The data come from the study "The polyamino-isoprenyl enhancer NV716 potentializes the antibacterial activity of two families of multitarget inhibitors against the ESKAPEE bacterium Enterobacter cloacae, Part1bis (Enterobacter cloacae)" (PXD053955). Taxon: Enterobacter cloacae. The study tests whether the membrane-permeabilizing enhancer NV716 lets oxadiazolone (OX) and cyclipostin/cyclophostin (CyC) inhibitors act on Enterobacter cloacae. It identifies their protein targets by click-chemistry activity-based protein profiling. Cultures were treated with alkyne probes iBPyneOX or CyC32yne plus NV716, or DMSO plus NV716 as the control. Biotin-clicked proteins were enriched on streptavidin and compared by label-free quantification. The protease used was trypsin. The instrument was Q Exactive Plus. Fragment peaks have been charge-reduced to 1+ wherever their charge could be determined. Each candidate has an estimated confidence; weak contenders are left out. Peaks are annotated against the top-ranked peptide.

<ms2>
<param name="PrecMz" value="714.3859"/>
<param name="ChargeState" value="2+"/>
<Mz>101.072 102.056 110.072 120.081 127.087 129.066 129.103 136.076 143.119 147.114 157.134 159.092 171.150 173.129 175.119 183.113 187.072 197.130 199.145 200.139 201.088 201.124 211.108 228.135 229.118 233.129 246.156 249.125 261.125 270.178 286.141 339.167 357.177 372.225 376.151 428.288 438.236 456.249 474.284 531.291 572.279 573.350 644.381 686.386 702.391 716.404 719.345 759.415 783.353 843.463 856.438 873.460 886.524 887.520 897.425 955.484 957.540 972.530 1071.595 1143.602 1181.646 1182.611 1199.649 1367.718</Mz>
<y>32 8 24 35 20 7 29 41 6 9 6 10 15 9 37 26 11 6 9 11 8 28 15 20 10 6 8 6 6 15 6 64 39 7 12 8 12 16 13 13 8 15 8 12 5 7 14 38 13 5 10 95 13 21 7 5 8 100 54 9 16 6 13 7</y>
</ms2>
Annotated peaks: y1 +R 175.12, y3 +WI 474.28, y4 +V 573.35, y5 +E 702.39, y6 +G 759.42, y7 +N 873.46, y8 +V 972.53, y9 +V 1071.60, y10 +Q 1199.65, b2 +EV 229.12, b3 +Q 357.18, b4 +V 456.25, y7-NH3 856.44, y10-H2O 1181.65, b2-H2O 211.11, b3-H2O 339.17, b4-H2O 438.24, a1 102.06, a2 201.12, int(VV-CO) 171.15, int(GE) 187.07, int(VV) 199.15, int(VQ-CO) 200.14, int(VQ) 228.14, int(GEV) 286.14, immonium Q 101.07, immonium W 159.09
Candidate: EVQVVNGEVWIR
How sure: almost certain, 99%
Modified residues: none; Precursor mass error: +0.3 ppm; Bond coverage: 9 of 11; Order not shown by the fragments: E1-V2, W10-I11